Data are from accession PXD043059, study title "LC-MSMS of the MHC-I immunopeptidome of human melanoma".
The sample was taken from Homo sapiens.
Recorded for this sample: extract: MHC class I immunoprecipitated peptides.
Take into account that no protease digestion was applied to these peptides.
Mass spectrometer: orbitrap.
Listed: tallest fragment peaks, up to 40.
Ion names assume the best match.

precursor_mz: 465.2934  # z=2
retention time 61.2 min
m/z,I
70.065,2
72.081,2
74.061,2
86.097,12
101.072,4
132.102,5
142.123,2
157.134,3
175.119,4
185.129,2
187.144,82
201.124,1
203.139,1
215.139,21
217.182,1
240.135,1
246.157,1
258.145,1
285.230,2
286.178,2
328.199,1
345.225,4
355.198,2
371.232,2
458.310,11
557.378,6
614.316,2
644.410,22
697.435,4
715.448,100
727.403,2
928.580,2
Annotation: 715.448 y7+, 187.144 a2+, 644.410 y6+, 215.139 b2+, 86.097 L/I immonium, 458.310 y4+, 557.378 y5+, 175.119 y1+, 697.435 y7-H2O+, 345.225 y3+, 157.134 int(IA-CO), 286.178 b3+, 371.232 int(IASV), 74.061 a1+, 72.081 V immonium, 355.198 b4-H2O+, 185.129 int(IA), 246.157 y2+, 240.135 int(ASV-H2O), 258.145 int(ASV), 328.199 y3-NH3+
Assignment: TIASVLVAR, confident, 99%
Modifications: none
Elemental formula: C41H76N12O12
Monoisotopic mass: 928.5706 Da
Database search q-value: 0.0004
Protein: Sodium/potassium/calcium exchanger 5 (SLC24A5, Q71RS6)
Location: 384-392
Observed mass: 928.572 Da
Residues the ladder does not order: T1-I2